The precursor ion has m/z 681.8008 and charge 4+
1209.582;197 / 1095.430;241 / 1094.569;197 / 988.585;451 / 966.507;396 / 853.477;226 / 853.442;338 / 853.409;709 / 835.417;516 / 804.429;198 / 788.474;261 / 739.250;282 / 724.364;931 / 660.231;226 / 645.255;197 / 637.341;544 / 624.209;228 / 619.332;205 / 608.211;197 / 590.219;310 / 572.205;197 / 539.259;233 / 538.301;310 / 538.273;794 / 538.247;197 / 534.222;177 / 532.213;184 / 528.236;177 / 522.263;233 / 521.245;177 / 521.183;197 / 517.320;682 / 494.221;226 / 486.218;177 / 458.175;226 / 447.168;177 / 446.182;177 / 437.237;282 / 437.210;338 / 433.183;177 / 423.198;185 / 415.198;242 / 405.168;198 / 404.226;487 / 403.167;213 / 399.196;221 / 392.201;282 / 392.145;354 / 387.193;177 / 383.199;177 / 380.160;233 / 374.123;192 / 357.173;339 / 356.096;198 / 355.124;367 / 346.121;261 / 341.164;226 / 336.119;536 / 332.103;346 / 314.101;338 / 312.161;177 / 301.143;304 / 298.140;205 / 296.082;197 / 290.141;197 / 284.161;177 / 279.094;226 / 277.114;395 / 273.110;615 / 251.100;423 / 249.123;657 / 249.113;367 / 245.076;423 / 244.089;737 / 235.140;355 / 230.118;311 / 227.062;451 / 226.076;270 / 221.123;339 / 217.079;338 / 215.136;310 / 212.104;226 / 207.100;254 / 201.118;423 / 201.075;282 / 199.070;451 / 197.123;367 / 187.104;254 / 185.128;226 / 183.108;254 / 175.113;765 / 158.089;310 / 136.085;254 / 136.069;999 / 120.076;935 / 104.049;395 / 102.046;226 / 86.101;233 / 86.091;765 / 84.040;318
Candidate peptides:
#1 FEDESMNVGDYVEDQIESVTFDR - very strong, 99%
Modifications: none
Calculated monoisotopic mass: 2723.1545 Da
Precursor error: +7.2 ppm
Share of listed intensity explained: 20%
Bonds covered: 13 of 22
Neutral mass: 2723.174 Da
Fragment matches: 249.123 [a2], 277.114 [b2], 290.141 [y2], 392.145 [b3], 437.210 [y3], 521.183 [b4], 521.245 [y4-17], 539.259 [y9-17^2], 590.219 [b5-18], 608.211 [b5], 619.332 [y5-18], 637.341 [y5], 724.364 [y6], 739.250 [b6], 853.409 [y7], 966.507 [y8], 1094.569 [y9], 1209.582 [y10]

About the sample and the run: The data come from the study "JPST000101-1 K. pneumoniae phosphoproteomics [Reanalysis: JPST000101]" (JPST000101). Biological source: Klebsiella pneumoniae. Experimental condition: extract: phosphopeptide enrichment. The digest was prepared with trypsin. Instrument used: TripleTOF 5600.